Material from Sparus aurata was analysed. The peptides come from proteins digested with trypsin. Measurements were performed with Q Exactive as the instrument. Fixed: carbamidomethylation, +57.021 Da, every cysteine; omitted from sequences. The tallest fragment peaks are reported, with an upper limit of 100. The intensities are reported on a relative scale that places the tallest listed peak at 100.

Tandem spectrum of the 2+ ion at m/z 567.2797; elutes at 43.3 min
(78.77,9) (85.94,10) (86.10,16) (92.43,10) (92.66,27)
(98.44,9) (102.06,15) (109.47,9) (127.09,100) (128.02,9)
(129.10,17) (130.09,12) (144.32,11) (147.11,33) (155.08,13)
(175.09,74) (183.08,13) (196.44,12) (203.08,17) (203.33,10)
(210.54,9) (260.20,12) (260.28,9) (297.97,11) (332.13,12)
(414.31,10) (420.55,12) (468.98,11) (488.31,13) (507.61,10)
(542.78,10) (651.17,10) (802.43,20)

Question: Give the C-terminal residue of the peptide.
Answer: K, lysine.

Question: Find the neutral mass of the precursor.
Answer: 1132.545 Da, calculated as (m/z − 1.00728) × 2.

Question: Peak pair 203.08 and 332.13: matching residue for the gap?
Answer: Subtraction gives 129.05, which matches the residue mass of glutamate (E) (129.04).

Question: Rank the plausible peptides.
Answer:
  AMEAQDDLIK	99%

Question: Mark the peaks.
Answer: 86.10 immonium L/I; 102.06 immonium E; 129.10 y1-H2O; 130.09 y1-NH3; 147.11 y1; 175.09 a2; 203.08 b2; 260.20 y2; 332.13 b3; 488.31 y4; 802.43 y7

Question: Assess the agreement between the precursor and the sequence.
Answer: Expected m/z 567.2790; deviation +1.3 ppm.

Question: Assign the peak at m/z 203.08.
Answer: The peak at m/z 203.08 comes from b2, that is, the first 2 residues (AM), charge 1+.

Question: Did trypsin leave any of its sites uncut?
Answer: No missed cleavages.

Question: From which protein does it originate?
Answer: Ezrin b (EZR, A0A671VIE1), residues 522 to 531.